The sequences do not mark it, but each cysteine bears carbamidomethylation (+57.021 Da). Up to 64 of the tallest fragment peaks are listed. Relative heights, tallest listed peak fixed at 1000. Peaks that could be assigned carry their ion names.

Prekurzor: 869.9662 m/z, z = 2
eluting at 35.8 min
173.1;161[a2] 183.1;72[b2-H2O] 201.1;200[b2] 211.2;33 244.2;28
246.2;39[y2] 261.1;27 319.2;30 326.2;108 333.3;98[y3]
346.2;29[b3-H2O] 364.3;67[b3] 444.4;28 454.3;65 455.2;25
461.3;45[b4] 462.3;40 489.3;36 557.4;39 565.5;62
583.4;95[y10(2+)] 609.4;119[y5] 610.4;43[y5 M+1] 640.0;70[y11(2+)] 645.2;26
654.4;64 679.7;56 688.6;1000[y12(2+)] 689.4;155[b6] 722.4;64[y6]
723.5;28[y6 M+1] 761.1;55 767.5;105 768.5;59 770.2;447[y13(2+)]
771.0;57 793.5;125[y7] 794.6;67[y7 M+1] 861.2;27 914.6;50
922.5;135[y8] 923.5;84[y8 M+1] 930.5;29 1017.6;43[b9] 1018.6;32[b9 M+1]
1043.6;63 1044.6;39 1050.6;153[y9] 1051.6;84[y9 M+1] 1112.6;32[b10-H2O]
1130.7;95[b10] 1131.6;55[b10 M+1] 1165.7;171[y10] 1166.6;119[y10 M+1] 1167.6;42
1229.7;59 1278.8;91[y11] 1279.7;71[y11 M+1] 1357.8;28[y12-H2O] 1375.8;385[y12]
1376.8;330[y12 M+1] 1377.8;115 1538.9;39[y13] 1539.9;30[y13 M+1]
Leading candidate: SLYPLDKEAIFESVK
Chance of being right: 0.99
PTMs: none | Molecular formula: C81H127N17O25 | Theoretical neutral mass: 1737.9189 Da | Share of listed intensity explained: 78% | Bond coverage: 11 of 14 | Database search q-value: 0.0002

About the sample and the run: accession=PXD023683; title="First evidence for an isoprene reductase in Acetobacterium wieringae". Experimental condition: organism: enrichment culture (Acetobacterium wieringae and Comamonas sp.); material: cells; medium: H2/bicarbonate minimal medium; treatment: isoprene; time: 10 days. Peptides were generated by digestion with trypsin. Acquisition details: instrument Orbitrap Fusion Lumos, fragmentation HCD. Fragments were measured at unit resolution, so match them within 0.5 m/z.